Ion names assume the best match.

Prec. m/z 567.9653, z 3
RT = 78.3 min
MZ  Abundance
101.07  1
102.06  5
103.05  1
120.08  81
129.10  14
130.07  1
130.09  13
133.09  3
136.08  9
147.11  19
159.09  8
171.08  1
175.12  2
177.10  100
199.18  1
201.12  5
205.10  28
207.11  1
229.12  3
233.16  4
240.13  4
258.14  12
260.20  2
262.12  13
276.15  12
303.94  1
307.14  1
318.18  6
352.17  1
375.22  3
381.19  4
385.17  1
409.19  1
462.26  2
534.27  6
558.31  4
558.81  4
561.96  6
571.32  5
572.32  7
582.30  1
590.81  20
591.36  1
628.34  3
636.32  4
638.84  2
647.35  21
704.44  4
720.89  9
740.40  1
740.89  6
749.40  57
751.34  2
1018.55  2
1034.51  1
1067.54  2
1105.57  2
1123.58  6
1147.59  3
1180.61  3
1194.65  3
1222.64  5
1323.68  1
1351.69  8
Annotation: nothing assigned
Possible peptides: no confident match
Precursor neutral mass: 1700.874 Da

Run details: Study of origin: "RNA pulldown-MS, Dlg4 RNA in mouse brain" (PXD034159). Species of origin: Mus musculus. Sample details: material: brain lysate; extract: RNA pulldown eluate (biotin elution). Digestion: trypsin. Tandem mass spectra were obtained on Q Exactive HF.